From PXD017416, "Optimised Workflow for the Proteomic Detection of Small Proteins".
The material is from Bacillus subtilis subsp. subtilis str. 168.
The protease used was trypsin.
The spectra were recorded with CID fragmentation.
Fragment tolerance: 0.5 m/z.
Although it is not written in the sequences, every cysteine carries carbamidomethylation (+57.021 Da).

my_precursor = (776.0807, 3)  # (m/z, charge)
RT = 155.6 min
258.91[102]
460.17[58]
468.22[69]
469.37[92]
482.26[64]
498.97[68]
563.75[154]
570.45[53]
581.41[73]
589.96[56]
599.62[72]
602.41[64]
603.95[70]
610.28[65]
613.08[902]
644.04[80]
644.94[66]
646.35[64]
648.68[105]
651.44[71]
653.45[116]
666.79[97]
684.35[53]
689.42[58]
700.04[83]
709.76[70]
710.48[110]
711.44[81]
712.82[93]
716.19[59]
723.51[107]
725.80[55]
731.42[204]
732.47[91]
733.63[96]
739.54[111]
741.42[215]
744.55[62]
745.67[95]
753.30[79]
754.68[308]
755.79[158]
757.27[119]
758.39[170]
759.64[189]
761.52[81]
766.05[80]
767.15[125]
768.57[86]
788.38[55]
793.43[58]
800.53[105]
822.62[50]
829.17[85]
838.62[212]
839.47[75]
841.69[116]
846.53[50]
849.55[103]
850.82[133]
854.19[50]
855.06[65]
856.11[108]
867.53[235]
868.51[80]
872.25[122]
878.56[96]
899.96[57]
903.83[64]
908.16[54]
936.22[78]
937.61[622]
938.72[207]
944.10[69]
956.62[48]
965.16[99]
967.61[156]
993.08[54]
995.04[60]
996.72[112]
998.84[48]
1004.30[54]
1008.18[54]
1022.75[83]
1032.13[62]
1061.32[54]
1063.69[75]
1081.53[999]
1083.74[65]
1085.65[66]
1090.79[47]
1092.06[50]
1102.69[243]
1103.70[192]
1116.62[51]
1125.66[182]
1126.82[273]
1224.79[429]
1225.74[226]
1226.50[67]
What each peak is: 849.55 = y7, 1102.69 = y10 +PGV, 570.45 = b5, 754.68 = b7 +AL, 867.53 = b8 +L, 996.72 = b9 +E, 1125.66 = b10 +E, 1224.79 = b11 +V, 613.08 = b11 2+, 739.54 = b14 2+ +PGV, 967.61 = b18 2+, 1081.53 = b20 2+ +QV, 1085.65 = y10-NH3, 1022.75 = b19-H2O 2+, 755.79 = b7 M+1, 868.51 = b8 M+1, 1103.70 = y10 M+1, 1225.74 = b11 M+1
Likeliest peptide: [+43.0058]-AGIERALLEEVPGVVEVEQVF
Chance of being right: 0.80
Observed mass: 2325.220 Da